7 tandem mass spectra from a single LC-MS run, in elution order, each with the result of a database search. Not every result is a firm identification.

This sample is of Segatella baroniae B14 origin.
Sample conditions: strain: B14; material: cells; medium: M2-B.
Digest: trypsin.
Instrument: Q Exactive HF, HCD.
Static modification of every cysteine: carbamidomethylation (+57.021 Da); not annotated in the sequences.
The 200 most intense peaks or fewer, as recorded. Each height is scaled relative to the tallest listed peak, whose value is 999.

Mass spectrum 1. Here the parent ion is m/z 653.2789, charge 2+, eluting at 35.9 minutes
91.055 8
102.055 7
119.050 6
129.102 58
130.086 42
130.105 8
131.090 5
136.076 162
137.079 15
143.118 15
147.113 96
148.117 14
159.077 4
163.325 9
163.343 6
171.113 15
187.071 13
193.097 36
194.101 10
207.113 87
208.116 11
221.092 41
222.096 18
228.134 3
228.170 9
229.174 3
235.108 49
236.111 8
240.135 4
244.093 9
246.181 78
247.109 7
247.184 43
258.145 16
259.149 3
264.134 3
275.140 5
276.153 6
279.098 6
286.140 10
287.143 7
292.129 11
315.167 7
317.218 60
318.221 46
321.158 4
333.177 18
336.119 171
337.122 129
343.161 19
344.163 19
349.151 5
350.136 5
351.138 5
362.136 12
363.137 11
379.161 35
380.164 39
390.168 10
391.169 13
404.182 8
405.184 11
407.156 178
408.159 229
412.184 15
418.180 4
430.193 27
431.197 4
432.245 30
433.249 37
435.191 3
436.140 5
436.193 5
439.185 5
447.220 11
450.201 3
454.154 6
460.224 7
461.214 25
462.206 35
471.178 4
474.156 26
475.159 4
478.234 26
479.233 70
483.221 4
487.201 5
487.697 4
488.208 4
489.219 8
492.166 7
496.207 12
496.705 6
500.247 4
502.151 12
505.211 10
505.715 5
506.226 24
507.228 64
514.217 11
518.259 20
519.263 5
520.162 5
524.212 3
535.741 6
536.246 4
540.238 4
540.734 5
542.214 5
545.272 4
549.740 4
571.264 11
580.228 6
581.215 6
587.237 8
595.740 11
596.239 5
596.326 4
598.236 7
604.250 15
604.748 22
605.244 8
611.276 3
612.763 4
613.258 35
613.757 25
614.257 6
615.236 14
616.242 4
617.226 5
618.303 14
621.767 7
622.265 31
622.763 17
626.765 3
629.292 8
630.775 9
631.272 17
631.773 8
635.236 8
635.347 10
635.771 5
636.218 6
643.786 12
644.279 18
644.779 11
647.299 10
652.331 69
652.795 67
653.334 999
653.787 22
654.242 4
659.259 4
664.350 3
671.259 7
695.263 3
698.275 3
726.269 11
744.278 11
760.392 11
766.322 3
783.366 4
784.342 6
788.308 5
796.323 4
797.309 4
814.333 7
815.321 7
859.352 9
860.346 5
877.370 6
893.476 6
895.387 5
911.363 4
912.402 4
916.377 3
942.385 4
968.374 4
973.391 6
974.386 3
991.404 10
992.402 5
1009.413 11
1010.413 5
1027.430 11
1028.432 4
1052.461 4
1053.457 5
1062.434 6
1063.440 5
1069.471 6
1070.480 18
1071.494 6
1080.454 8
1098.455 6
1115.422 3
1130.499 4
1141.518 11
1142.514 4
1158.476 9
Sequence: YAGTELEANGEK with an aluminium ion in place of three protons (+23.958 Da); the site is not settled, good, 90%
Ion assignments: 136.076 -> imm Y | 147.113 -> y1 | 207.113 -> a2 | 129.102 -> y1-H2O | 235.108 -> b2 | 130.086 -> y1-NH3 | 430.193 -> y4-NH3 | 518.259 -> y5 | 333.177 -> y3 | 644.279 -> p-H2O++ | 258.145 -> y2-H2O | 137.079 -> imm Y 13C | 148.117 -> y1 13C | 447.220 -> y4 | 644.779 -> p-H2O++ 13C | 292.129 -> b3 | 208.116 -> a2 13C | 760.392 -> y7 | 647.299 -> y6 | 130.105 -> y1-H2O 13C | 236.111 -> b2 13C | 629.292 -> y6-H2O | 315.167 -> y3-H2O | 102.055 -> imm E | 973.391 -> b9 | 276.153 -> y2 | 788.308 -> b7 | 131.090 -> y1-NH3 13C | 519.263 -> y5 13C | 659.259 -> b6 | 500.247 -> y5-H2O | 431.197 -> y4-NH3 13C | 974.386 -> b9 13C | 264.134 -> a3 | 259.149 -> y2-H2O 13C

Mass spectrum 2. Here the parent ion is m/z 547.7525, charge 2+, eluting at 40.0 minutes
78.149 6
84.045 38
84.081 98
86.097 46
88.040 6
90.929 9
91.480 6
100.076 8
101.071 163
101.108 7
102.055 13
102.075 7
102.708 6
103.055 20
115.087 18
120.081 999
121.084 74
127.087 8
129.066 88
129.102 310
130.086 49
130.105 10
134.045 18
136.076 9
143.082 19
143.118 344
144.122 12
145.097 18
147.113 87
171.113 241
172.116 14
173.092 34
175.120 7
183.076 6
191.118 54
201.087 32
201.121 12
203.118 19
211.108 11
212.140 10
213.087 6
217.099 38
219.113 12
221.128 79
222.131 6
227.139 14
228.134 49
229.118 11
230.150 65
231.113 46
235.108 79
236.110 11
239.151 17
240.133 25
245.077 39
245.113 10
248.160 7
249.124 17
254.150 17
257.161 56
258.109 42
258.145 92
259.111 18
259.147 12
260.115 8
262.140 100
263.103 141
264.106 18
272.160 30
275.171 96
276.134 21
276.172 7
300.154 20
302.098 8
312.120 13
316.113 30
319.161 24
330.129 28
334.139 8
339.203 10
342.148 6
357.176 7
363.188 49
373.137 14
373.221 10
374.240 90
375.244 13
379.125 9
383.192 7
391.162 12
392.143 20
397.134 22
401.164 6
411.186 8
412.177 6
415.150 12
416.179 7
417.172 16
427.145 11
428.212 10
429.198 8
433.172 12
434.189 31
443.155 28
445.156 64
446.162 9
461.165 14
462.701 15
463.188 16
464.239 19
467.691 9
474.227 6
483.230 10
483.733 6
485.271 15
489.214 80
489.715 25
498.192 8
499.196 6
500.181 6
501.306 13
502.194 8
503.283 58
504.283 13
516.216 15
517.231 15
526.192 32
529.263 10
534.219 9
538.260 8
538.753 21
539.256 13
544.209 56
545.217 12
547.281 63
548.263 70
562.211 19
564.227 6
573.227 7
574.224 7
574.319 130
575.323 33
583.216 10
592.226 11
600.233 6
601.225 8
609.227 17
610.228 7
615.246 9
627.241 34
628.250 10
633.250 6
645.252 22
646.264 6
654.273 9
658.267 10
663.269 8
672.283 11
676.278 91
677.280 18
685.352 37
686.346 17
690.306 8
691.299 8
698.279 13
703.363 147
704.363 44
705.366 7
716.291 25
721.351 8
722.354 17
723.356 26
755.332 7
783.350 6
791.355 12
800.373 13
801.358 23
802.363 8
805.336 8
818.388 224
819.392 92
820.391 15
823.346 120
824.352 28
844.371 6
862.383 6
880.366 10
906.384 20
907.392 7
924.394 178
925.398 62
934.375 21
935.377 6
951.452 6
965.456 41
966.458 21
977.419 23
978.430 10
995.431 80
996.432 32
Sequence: VATFN(-nh3)DTTKD, fair, 75%
Ion assignments: 120.081 -> imm F | 143.118 -> a2 | 171.113 -> b2 | 924.394 -> y8 | 823.346 -> y7 | 262.140 -> y2 | 84.081 -> imm K-NH3 | 676.278 -> y6 | 995.431 -> y9 | 489.214 -> y9-H2O++ | 221.128 -> internal TF-CO | 121.084 -> imm F 13C | 230.150 -> internal TK | 925.398 -> y8 13C | 363.188 -> y3 | 231.113 -> internal TF-H2O | 173.092 -> internal AT | 996.432 -> y9 13C | 272.160 -> b3 | 330.129 -> y6-NH3++ | 824.352 -> y7 13C | 489.715 -> y9-H2O++ 13C | 977.419 -> y9-H2O | 538.753 -> p-H2O++ | 906.384 -> y8-H2O | 464.239 -> y4 | 145.097 -> internal AT-CO | 134.045 -> y1 | 677.280 -> y6 13C | 254.150 -> b3-H2O | 249.124 -> internal TF | 462.701 -> y8++ | 461.165 -> internal TFN(-nh3)D | 172.116 -> b2 13C | 539.256 -> p-H2O++ 13C | 144.122 -> a2 13C | 212.140 -> internal TK-H2O | 978.430 -> y9-H2O 13C | 658.267 -> y6-H2O | 245.113 -> y2-NH3 | 805.336 -> y7-H2O | 907.392 -> y8-H2O 13C | 101.108 -> imm K | 222.131 -> internal TF-CO 13C | 412.177 -> y7++ | 88.040 -> imm D

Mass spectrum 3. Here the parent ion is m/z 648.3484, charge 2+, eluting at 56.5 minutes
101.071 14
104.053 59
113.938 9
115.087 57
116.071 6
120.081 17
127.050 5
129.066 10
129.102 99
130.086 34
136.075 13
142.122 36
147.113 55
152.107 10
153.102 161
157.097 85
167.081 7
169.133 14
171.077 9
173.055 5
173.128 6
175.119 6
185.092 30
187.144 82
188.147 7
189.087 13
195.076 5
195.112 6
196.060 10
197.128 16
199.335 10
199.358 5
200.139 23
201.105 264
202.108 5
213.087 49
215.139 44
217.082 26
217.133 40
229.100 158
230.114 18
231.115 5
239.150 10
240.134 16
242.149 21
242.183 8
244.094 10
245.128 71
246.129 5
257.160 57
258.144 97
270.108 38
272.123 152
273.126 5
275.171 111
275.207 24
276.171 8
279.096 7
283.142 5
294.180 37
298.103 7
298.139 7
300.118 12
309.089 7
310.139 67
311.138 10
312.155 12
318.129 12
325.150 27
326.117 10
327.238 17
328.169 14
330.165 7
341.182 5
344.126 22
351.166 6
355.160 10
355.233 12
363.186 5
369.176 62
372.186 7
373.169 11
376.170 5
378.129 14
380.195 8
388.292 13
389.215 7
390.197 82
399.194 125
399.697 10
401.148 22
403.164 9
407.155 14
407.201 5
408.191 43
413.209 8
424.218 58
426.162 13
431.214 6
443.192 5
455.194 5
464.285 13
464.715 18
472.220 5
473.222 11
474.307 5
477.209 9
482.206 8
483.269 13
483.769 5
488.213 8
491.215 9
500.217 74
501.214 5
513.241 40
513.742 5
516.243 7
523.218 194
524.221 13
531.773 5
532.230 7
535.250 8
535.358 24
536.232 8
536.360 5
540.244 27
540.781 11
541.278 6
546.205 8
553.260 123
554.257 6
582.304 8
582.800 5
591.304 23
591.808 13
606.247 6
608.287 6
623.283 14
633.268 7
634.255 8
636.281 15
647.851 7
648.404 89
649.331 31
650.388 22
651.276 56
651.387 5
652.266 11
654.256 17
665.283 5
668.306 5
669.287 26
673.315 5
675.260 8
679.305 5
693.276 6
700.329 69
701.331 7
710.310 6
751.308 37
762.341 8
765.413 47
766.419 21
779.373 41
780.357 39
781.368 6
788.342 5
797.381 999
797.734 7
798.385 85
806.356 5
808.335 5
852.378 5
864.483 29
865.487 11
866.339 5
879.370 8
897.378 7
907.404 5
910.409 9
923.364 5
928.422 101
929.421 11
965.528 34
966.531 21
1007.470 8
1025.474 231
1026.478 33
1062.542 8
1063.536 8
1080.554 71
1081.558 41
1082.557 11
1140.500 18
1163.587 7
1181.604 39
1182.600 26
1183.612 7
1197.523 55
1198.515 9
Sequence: ITDTVDDFLKK selected as M+1, good, 90%
Order not shown by the fragments: none
Ion assignments: 129.102 -> y1-H2O | 187.144 -> a2 | 1080.554 -> y9 | 147.113 -> y1 | 765.413 -> y6 | 215.139 -> b2 | 1081.558 -> y9 13C | 1181.604 -> y10 | 965.528 -> y8 | 130.086 -> y1-NH3 | 864.483 -> y7 | 1182.600 -> y10 13C | 275.207 -> y2 | 535.358 -> y4 | 591.304 -> y10++ | 650.388 -> y5 | 766.419 -> y6 13C | 966.531 -> y8 13C | 120.081 -> imm F | 197.128 -> b2-H2O | 483.269 -> y8++ | 591.808 -> y10++ 13C | 388.292 -> y3 | 312.155 -> b3-H2O | 1082.557 -> y9 13C2 | 540.781 -> y9++ | 865.487 -> y7 13C | 582.304 -> y10-H2O++ | 1062.542 -> y9-H2O | 1063.536 -> y9-H2O 13C | 1183.612 -> y10 13C2 | 188.147 -> a2 13C | 647.851 -> p++ | 1163.587 -> y10-H2O | 330.165 -> b3 | 541.278 -> y9++ 13C | 431.214 -> b4 | 531.773 -> y9-H2O++ | 651.387 -> y5 13C | 536.360 -> y4 13C | 483.769 -> y8++ 13C | 907.404 -> b8 | 582.800 -> y10-H2O++ 13C

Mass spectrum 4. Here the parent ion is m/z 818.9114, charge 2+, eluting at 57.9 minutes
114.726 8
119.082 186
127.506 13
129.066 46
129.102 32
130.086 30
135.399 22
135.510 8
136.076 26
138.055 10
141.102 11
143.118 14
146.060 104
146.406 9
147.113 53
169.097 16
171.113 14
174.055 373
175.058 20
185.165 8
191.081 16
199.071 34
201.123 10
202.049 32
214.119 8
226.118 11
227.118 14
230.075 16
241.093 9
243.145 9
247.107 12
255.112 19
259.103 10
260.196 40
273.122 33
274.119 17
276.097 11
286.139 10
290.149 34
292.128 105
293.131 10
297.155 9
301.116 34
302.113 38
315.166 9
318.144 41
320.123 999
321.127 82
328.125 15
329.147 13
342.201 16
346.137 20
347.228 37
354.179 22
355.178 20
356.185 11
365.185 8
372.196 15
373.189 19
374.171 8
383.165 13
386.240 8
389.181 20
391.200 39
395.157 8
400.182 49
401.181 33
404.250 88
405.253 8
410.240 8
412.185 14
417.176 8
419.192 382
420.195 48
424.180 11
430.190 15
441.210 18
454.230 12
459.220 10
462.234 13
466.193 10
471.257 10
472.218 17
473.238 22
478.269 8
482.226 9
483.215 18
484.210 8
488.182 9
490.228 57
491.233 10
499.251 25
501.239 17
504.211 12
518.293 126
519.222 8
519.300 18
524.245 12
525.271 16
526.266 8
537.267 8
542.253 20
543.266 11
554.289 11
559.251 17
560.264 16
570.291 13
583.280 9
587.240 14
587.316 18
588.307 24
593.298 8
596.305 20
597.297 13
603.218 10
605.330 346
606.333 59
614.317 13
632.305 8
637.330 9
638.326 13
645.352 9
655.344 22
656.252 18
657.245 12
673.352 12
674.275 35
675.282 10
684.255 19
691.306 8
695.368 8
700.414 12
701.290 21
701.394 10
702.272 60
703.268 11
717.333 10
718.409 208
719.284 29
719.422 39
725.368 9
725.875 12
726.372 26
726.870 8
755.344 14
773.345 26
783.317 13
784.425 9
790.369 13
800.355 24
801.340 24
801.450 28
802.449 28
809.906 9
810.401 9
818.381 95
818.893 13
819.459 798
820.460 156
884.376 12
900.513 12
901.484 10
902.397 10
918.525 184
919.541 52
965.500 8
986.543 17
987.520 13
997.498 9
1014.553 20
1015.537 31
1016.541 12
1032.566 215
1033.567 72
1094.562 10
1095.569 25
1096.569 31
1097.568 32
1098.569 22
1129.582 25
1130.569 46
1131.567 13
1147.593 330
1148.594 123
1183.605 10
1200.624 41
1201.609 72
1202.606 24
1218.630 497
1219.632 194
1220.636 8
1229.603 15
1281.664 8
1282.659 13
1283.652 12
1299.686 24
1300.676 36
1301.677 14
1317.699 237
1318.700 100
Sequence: TW(diox)VADNVTLSNGSIK, good, 90%
Order not shown by the fragments: T1-W2, V7-T8
Ion assignments: 320.123 -> b2 | 1218.630 -> y12 | 419.192 -> b3 | 605.330 -> y6 | 1147.593 -> y11 | 1317.699 -> y13 | 1032.566 -> y10 | 718.409 -> y7 | 1219.632 -> y12 13C | 918.525 -> y9 | 518.293 -> y5 | 1148.594 -> y11 13C | 292.128 -> a2 | 1318.700 -> y13 13C | 404.250 -> y4 | 321.127 -> b2 13C | 1033.567 -> y10 13C | 1201.609 -> y12-NH3 | 702.272 -> b6-NH3 | 606.333 -> y6 13C | 490.228 -> b4 | 147.113 -> y1 | 400.182 -> internal VADN | 420.195 -> b3 13C | 1130.569 -> y11-NH3 | 318.144 -> internal W(diox)V | 1200.624 -> y12-H2O | 260.196 -> y2 | 391.200 -> a3 | 302.113 -> b2-H2O | 347.228 -> y3 | 1300.676 -> y13-NH3 | 301.116 -> internal ADN | 290.149 -> internal W(diox)V-CO | 129.102 -> y1-H2O | 1015.537 -> y10-NH3 | 130.086 -> y1-NH3 | 801.450 -> y8-H2O | 802.449 -> y8-H2O 13C | 1129.582 -> y11-H2O | 800.355 -> b7-H2O | 1202.606 -> y12-NH3 13C | 801.340 -> b7-NH3 | 1299.686 -> y13-H2O | 701.290 -> b6-H2O | 346.137 -> internal SNGS | 1014.553 -> y10-H2O | 389.181 -> internal W(diox)VA | 519.300 -> y5 13C | 587.316 -> y6-H2O | 472.218 -> b4-H2O | 230.075 -> internal DN | 430.190 -> internal DNVT | 587.240 -> b5-H2O | 1301.677 -> y13-NH3 13C | 143.118 -> internal VA-CO | 171.113 -> internal VA | 462.234 -> a4 | 329.147 -> internal DNV | 1131.567 -> y11-NH3 13C | 504.211 -> internal W(diox)VAD | 1016.541 -> y10-NH3 13C | 900.513 -> y9-H2O | 491.233 -> b4 13C | 201.123 -> internal VT | 293.131 -> a2 13C | 259.103 -> internal SNG | 286.139 -> internal VAD | 315.166 -> internal NVT | 297.155 -> internal NVT-H2O | 810.401 -> p-H2O++ 13C | 241.093 -> internal SNG-H2O | 809.906 -> p-H2O++ | 405.253 -> y4 13C | 386.240 -> y4-H2O | 1220.636 -> y12 13C2 | 214.119 -> internal NV

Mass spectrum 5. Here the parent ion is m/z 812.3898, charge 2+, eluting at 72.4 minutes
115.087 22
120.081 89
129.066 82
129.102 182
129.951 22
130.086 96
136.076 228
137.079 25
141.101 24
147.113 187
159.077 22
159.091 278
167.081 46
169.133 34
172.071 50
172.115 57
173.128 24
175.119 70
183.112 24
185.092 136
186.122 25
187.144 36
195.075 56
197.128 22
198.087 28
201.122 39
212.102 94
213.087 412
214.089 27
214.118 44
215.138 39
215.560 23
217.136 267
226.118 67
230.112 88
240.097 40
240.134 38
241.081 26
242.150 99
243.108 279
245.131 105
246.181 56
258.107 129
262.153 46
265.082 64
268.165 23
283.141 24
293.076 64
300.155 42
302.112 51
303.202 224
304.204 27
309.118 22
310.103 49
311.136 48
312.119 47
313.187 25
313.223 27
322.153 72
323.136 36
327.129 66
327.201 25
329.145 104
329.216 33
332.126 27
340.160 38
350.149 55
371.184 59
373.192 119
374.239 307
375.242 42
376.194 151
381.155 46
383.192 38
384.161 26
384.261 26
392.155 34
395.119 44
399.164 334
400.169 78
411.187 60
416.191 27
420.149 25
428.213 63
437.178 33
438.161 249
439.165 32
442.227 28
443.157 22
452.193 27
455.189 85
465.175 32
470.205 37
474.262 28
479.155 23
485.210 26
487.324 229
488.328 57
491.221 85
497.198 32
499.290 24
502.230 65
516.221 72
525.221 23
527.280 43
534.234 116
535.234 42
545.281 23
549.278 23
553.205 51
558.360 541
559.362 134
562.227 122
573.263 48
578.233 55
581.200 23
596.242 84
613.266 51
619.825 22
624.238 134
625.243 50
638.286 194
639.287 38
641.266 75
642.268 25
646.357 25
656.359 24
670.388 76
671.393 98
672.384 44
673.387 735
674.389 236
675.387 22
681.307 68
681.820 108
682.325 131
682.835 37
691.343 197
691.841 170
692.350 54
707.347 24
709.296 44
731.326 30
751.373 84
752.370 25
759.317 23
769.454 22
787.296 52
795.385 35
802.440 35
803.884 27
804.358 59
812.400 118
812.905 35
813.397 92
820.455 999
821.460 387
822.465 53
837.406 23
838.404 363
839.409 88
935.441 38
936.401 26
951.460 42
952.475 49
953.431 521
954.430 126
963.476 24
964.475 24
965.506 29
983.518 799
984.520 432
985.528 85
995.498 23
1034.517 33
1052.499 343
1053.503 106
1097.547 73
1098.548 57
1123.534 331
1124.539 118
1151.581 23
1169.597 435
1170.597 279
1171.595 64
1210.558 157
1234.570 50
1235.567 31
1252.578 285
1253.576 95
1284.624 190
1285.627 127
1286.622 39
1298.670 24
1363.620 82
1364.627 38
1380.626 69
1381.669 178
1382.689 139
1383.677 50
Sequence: AGNPDWYFN(deam)ALAGVK, firm, 99%
Order not shown by the fragments: A1-G2
Ion assignments: 820.455 -> y8 | 983.518 -> y9 | 673.387 -> y7 | 558.360 -> y6 | 1169.597 -> y10 | 984.520 -> y9 13C | 213.087 -> internal PD | 821.460 -> y8 13C | 399.164 -> internal PDW | 374.239 -> y4 | 243.108 -> b3 | 1170.597 -> y10 13C | 159.091 -> imm W | 438.161 -> b5-NH3 | 674.389 -> y7 13C | 487.324 -> y5 | 136.076 -> imm Y | 303.202 -> y3 | 691.343 -> y12++ | 1284.624 -> y11 | 147.113 -> y1 | 129.102 -> y1-H2O | 1381.669 -> y12 | 691.841 -> y12++ 13C | 185.092 -> internal PD-CO | 559.362 -> y6 13C | 624.238 -> b6-NH3 | 1285.627 -> y11 13C | 562.227 -> internal PDWY | 242.150 -> internal LAG | 130.086 -> y1-NH3 | 212.102 -> internal NP | 120.081 -> imm F | 455.189 -> b5 | 985.528 -> y9 13C2 | 129.066 -> b2 | 400.169 -> internal PDW 13C | 641.266 -> b6 | 322.153 -> b4-H2O | 327.129 -> internal NPD | 1171.595 -> y10 13C2 | 488.328 -> y5 13C | 246.181 -> y2 | 350.149 -> internal WY | 822.465 -> y8 13C2 | 787.296 -> b7-NH3 | 302.112 -> internal DW | 172.071 -> internal GN | 625.243 -> b6-NH3 13C | 709.296 -> internal PDWYF | 375.242 -> y4 13C | 300.155 -> internal N(deam)AL | 1286.622 -> y11 13C2 | 340.160 -> b4 | 682.835 -> y12-NH3++ | 323.136 -> b4-NH3 | 437.178 -> b5-H2O | 465.175 -> internal DWY | 439.165 -> b5-NH3 13C | 304.204 -> y3 13C | 803.884 -> p-NH3++ | 214.089 -> internal PD 13C | 313.187 -> internal ALAG | 137.079 -> imm Y 13C | 642.268 -> b6 13C | 656.359 -> y7-NH3 | 675.387 -> y7 13C2

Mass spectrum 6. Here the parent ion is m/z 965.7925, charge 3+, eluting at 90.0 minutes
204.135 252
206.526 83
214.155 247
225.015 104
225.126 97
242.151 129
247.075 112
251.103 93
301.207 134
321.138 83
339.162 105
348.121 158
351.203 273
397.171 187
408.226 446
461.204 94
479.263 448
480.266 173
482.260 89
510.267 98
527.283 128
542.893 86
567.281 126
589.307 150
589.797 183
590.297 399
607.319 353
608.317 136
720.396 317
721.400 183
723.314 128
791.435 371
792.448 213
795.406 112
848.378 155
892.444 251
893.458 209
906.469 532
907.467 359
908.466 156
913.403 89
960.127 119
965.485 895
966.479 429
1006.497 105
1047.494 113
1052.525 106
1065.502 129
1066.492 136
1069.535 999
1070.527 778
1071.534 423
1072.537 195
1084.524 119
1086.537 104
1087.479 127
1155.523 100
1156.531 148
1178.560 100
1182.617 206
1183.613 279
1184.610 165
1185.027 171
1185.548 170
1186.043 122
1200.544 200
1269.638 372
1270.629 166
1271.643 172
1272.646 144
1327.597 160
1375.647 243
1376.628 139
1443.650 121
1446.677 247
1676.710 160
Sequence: QLDGLGPNGETIMDYSIYDAIQAGFGK and a sodium ion in place of a proton (+21.982 Da), position not fixed by the fragments, good, 90%
Ion assignments: 1069.535 -> y10 | 906.469 -> y9 | 479.263 -> y5 | 408.226 -> y4 | 590.297 -> y6-NH3 | 1269.638 -> y12 | 791.435 -> y8 | 907.467 -> y9 13C | 607.319 -> y6 | 720.396 -> y7 | 1183.613 -> y11 13C | 351.203 -> y3 | 204.135 -> y2 | 214.155 -> a2 | 1375.647 -> y26-NH3++ | 1182.617 -> y11 | 1200.544 -> b12-NH3 | 397.171 -> b4-NH3 | 721.400 -> y7 13C | 480.266 -> y5 13C | 1185.027 -> y22++ | 1184.610 -> y11 13C2 | 1327.597 -> y25++ | 908.466 -> y9 13C2 | 1156.531 -> y21++ | 608.317 -> y6 13C | 242.151 -> b2 | 527.283 -> b5 | 1087.479 -> b11-NH3 | 567.281 -> b6-NH3 | 960.127 -> p-NH3+++ | 247.075 -> internal MD | 795.406 -> b8 | 1052.525 -> y10-NH3 | 339.162 -> b3-H2O | 225.126 -> b2-NH3 | 461.204 -> internal TIMD | 251.103 -> internal YS

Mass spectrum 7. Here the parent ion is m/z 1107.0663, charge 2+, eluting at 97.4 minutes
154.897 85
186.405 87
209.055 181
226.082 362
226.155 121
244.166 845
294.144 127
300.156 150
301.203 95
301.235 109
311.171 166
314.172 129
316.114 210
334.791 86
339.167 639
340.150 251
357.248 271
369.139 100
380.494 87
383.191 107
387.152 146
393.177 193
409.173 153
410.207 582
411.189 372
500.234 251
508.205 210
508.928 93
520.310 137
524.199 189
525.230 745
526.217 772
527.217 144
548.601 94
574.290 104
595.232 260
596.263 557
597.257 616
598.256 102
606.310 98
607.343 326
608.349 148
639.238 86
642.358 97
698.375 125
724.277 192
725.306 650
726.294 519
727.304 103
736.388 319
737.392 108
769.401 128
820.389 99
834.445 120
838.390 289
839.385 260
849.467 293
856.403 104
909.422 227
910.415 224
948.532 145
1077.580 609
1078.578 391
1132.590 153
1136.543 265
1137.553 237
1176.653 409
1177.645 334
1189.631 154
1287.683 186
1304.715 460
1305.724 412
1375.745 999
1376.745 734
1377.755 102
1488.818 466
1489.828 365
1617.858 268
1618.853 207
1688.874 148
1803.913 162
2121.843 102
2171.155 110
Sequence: QD(-h2o)LADAELAQVEVLESYLPK, fair, 75% / QDLAD(-h2o)AELAQVEVLESYLPK, speculative, 5% / QDLADAE(-h2o)LAQVEVLESYLPK, speculative, 5%
The peaks do not settle the modification site.
Ion assignments (first sequence): 1375.745 -> y12 | 244.166 -> y2 | 525.230 -> b5 | 1376.745 -> y12 13C | 725.306 -> b7 | 339.167 -> b3 | 1077.580 -> y9 | 410.207 -> b4 | 596.263 -> b6 | 1488.818 -> y13 | 1304.715 -> y11 | 1305.724 -> y11 13C | 1176.653 -> y10 | 1078.578 -> y9 13C | 1489.828 -> y13 13C | 226.082 -> b2 | 607.343 -> y5 | 736.388 -> y6 | 849.467 -> y7 | 838.390 -> b8 | 357.248 -> y3 | 1617.858 -> y14 | 1136.543 -> b11 | 1137.553 -> b11 13C | 909.422 -> b9 | 508.205 -> b5-NH3 | 316.114 -> internal DAE | 1618.853 -> y14 13C | 393.177 -> b4-NH3 | 1287.683 -> y11-NH3 | 209.055 -> b2-NH3 | 311.171 -> a3 | 1803.913 -> y16 | 300.156 -> internal LAD | 1688.874 -> y15 | 608.349 -> y5 13C | 387.152 -> internal ADAE | 948.532 -> y8 | 520.310 -> y4 | 314.172 -> internal AEL | 226.155 -> y2-H2O | 737.392 -> y6 13C | 1377.755 -> y12 13C2 | 820.389 -> b8-H2O